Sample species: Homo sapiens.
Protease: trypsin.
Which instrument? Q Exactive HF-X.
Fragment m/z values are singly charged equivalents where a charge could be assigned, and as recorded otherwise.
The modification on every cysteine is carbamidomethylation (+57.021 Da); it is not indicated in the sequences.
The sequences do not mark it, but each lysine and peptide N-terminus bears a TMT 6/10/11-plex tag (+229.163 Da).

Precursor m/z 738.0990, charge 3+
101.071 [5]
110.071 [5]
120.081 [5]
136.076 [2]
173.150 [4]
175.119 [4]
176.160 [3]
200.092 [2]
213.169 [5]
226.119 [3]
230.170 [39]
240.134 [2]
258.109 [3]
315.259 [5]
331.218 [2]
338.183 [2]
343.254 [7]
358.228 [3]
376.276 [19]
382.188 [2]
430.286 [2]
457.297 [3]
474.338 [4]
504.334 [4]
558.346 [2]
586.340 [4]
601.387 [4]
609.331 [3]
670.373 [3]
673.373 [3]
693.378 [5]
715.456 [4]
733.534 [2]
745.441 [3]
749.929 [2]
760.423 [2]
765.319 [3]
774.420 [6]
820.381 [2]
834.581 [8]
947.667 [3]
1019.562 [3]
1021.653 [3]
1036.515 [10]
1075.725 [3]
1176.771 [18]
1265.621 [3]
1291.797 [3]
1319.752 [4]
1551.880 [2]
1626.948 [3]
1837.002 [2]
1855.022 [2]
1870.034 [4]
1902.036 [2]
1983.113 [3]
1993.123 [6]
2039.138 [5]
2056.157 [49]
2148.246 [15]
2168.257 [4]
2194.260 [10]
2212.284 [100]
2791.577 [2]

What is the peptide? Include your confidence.
LNESTFDTQITKK (confident, 99%)

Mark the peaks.
101.07  Q immonium
120.08  F immonium
230.17  intact tag
315.26  a1
343.25  b1
376.28  y1
457.30  b2
474.34  y4(2+)
558.35  a3
586.34  b3
673.37  b4
733.53  y2
774.42  b5
834.58  y3
947.67  y4
1036.52  b7
1075.73  y5
1176.77  y6
1265.62  b9
1291.80  y7
1626.95  y10
1837.00  b12
1870.03  y12
2212.28  prec

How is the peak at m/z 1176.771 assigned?
The identity of the m/z 1176.771 peak is y6: the last 6 residues (TQITKK), charge 1+.